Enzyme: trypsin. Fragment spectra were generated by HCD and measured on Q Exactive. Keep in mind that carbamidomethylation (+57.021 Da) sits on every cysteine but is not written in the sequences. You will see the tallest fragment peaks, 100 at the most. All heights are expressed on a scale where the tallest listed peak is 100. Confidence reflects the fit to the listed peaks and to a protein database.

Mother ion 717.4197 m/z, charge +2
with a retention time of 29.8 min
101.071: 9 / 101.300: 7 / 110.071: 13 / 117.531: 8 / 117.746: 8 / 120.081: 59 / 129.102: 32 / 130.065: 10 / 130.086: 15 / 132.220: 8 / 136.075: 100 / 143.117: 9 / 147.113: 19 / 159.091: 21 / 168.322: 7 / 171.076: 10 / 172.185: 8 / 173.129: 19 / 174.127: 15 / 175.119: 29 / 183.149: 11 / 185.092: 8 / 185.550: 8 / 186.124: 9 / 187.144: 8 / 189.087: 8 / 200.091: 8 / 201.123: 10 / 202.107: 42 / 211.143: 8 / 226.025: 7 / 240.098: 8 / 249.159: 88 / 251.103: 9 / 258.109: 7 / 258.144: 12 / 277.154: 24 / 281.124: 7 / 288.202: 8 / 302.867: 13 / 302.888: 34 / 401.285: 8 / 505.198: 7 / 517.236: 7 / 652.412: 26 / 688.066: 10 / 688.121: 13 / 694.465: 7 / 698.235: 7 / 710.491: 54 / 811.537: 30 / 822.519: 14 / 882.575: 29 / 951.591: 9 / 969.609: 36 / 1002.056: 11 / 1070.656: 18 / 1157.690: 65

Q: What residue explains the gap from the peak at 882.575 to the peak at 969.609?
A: Gap 87.034: serine (S), residue mass 87.032.

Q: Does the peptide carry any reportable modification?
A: No modification to report.

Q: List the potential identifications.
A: LYSTSATPLVLLR 99%

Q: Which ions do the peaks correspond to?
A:
y1	175.119
y2	288.202
y3	401.285
y6	710.491
y7	811.537
y8	882.575
y9	969.609
y10	1070.656
y11	1157.690
b2	277.154
y9-18	951.591
a2	249.159
internal-ST-18	171.076
internal-PL-28	183.149
internal-ST	189.087
internal-PL	211.143
internal-YS	251.103
imm. Y	136.075

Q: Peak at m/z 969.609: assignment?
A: The m/z 969.609 peak is y9, meaning the last 9 residues (SATPLVLLR), charge 1+.